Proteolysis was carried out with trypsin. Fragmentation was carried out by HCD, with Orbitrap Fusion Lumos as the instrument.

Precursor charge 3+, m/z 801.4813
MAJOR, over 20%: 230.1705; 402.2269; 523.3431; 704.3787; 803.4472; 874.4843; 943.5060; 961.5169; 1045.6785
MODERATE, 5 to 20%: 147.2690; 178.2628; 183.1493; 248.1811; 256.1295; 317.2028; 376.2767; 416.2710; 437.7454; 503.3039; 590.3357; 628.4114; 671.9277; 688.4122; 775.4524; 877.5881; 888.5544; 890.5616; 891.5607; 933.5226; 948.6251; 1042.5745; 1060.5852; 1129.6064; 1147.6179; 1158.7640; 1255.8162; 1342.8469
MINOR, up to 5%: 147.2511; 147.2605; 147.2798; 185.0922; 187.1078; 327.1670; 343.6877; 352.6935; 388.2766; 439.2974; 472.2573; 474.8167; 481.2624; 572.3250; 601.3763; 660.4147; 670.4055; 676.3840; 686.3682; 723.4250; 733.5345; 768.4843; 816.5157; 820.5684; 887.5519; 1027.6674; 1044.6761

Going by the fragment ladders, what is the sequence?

Given a precursor m/z of 801.4813 and a charge of 3+, the neutral mass equals 2401.422 Da.

y-ion series, C-terminus onward, starting at 19.018 (water plus a proton):
y1 376.2767: +357.2589 = K(+229.16)
y2 733.5345: +357.2578 = K(+229.16)
y3 820.5684: +87.0339 = S
y4 877.5881: +57.0197 = G
y5 948.6251: +71.0370 = A
y6 1045.6785: +97.0534 = P
y7 1158.7640: +113.0855 = L/I
y8 1255.8162: +97.0522 = P
y9 1342.8469: +87.0307 = S
MH+ exceeds the last y ion by 1059.58, corresponding to an unresolved gap

b ions, from the N-terminus, starting at a proton (1.007):
b1 317.2028: +316.1955 = S with the terminal +229.16
b2 416.2710: +99.0682 = V
b3 503.3039: +87.0329 = S
b4 590.3357: +87.0318 = S
b5 704.3787: +114.0430 = N
b6 803.4472: +99.0685 = V
b7 874.4843: +71.0371 = A
b8 961.5169: +87.0326 = S
b9 1060.5852: +99.0683 = V
b10 1147.6179: +87.0327 = S

The matched sequence, (+229.16)-SVSSNVASVSPIPAGSK(+229.16)K(+229.16), has a theoretical mass of 2401.415 Da. The masses do not tell L from I, so that choice is not read from the ladders.

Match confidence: 99%
Annotated peaks: int SP at 185.09; int VS at 187.11; cleaved tag at 230.17; b1 at 317.20; y1 at 376.28; a2 at 388.28; b2 at 416.27; y4++ at 439.30; y5++ at 474.82; b3 at 503.30; y6++ at 523.34; b4-H2O at 572.33; b4 at 590.34; y8++ at 628.41; int PAGSK(+229.16) at 670.41; y9++ at 671.93; a5 at 676.38; b5-H2O at 686.37; b5 at 704.38; y2 at 733.53; a6 at 775.45; b6 at 803.45; y3 at 820.57; b7 at 874.48; y4 at 877.59; a8 at 933.52; b8-H2O at 943.51; y5 at 948.63; b8 at 961.52; y6-H2O at 1027.67; b9-H2O at 1042.57; y6 at 1045.68; b9 at 1060.59; b10-H2O at 1129.61; b10 at 1147.62; y7 at 1158.76; y8 at 1255.82; y9 at 1342.85